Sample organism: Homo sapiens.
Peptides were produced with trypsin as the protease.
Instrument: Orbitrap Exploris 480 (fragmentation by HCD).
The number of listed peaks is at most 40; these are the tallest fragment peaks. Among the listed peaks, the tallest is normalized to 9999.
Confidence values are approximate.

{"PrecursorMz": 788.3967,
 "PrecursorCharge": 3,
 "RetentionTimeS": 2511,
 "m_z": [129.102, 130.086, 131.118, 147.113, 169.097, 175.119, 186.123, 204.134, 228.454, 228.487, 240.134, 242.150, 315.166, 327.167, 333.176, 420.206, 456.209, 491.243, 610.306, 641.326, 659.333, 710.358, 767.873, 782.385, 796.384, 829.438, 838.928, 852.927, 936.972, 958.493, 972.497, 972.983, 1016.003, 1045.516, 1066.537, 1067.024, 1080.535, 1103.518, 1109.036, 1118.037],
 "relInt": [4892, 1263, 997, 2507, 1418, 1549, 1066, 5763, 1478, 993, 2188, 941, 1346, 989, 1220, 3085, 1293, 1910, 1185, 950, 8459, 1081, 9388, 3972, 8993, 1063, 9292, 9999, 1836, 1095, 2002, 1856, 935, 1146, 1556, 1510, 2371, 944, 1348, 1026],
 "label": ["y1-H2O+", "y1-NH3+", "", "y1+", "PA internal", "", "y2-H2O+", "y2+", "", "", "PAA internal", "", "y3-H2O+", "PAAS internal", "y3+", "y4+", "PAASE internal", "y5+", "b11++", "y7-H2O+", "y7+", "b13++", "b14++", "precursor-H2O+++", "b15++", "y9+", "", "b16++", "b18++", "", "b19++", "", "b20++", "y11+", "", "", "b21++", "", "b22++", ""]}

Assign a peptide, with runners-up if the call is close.
#1 RAQRPTATYCAVTDGIPAASEGK - confident, 99%

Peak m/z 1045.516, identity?
m/z 1045.516 is labelled y11+, which refers to the last 11 residues (TDGIPAASEGK), charge 1+.

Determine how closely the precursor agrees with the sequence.
By calculation the m/z is 788.3973, which means an error of -0.7 ppm.